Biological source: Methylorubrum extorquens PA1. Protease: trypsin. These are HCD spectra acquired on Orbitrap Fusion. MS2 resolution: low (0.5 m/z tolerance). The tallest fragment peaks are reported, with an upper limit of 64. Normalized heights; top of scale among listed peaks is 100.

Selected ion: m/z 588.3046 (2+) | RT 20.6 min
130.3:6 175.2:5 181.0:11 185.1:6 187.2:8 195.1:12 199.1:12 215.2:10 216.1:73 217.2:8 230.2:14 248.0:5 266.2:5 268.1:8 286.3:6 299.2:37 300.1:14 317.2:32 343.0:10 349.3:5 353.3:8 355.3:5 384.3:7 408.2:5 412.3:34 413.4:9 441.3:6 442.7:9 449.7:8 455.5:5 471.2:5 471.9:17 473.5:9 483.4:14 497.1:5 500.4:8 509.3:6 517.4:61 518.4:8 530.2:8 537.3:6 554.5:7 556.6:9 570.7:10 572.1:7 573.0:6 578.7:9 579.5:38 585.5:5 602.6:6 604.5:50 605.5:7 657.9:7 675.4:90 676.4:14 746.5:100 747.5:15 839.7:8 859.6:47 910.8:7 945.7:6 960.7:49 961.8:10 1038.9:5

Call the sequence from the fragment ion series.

From precursor m/z 588.3046 and charge 2+, the neutral mass comes to 1174.595 Da.

y-ion ladder, read starting at the C-terminus, from H2O plus a proton (19.018):
y1 175.2: +156.2 = R
y3 349.3: +174.1 = a mass that would fit S + S
y5 517.4: +168.1 = a gap that fits A + P (order open)
y6 604.5: +87.1 = S
y7 675.4: +70.9 = A
y8 746.5: +71.1 = A
y9 859.6: +113.1 = L/I
y10 960.7: +101.1 = T
The whole peptide (MH+) lies 214.9 above the last y ion, matching a gap that fits K/Q + S, or N + T (order open)

b ladder, starting at 1.007 for a proton, read from the N-terminus:
b2 216.1: +215.1 = a gap that fits K/Q + S, or N + T (order open)
b3 317.2: +101.1 = T

These singly charged ions give only part of the sequence: [215.1]TLAAS[168.1][174.1]R. Leu and Ile weigh the same, so both are written L.

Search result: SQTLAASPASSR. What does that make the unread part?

The gap of 215.1 is SQ, calculated 215.091.
The gap of 168.1 is PA, calculated 168.090.
The gap of 174.1 is SS, calculated 174.064.
The whole peptide comes to 1174.594 Da, against 1174.595 measured.

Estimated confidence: very strong, 99%
Fragment annotation:
mz,ion
746.5,y8+
675.4,y7+
216.1,b2+
517.4,y5+
604.5,y6+
960.7,y10+
859.6,y9+
579.5,p-H2O++
299.2,b3-H2O+
412.3,b4-H2O+
317.2,b3+
471.9,y10-H2O++
747.5,y8+ M+1
676.4,y7+ M+1
483.4,b5-H2O+
199.1,b2-NH3+
961.8,y10+ M+1
473.5,a5+
518.4,y5+ M+1
500.4,y5-NH3+
554.5,b6-H2O+
605.5,y6+ M+1
175.2,y1+
349.3,y3+